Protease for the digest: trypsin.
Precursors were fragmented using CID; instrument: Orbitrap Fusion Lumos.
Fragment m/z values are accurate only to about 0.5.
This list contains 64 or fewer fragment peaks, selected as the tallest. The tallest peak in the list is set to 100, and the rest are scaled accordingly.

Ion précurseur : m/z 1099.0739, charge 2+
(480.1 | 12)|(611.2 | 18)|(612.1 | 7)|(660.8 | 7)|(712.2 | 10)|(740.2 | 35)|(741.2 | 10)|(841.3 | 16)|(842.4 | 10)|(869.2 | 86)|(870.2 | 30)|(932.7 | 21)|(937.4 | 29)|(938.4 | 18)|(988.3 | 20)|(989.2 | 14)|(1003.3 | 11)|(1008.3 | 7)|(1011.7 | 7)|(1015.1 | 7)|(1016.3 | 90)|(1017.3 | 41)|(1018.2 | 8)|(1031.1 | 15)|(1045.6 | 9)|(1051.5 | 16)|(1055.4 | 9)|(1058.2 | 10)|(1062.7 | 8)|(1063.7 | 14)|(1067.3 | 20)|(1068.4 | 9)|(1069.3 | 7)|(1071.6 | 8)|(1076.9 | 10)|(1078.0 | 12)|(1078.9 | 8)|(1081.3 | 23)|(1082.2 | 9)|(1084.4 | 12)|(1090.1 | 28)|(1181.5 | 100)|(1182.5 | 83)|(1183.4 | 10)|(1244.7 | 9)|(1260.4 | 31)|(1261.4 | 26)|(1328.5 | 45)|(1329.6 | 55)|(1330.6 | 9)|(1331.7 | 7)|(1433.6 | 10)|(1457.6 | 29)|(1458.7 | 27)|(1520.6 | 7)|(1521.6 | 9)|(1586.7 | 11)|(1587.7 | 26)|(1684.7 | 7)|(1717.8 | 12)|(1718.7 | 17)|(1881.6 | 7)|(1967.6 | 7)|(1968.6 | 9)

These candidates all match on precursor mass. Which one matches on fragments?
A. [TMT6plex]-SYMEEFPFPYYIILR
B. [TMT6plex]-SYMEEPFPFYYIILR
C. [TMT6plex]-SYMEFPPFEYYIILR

Chosen: A ([TMT6plex]-SYMEEFPFPYYIILR). Matched ions (b and y): 14 for A, 10 for B and 8 for C.

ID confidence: secure, 99%
Annotation:
480.1,b2
611.2,b3
612.1,b3+i
712.2,a4
740.2,b4
741.2,b4+i
841.3,a5
869.2,b5
870.2,b5+i
937.4,y7
938.4,y7+i
988.3,a6
1016.3,b6
1017.3,b6+i
1084.4,y8
1090.1,precursor-H2O²⁺
1181.5,y9
1182.5,y9+i
1260.4,b8
1261.4,b8+i
1328.5,y10
1457.6,y11
1458.7,y11+i
1520.6,b10
1586.7,y12
1717.8,y13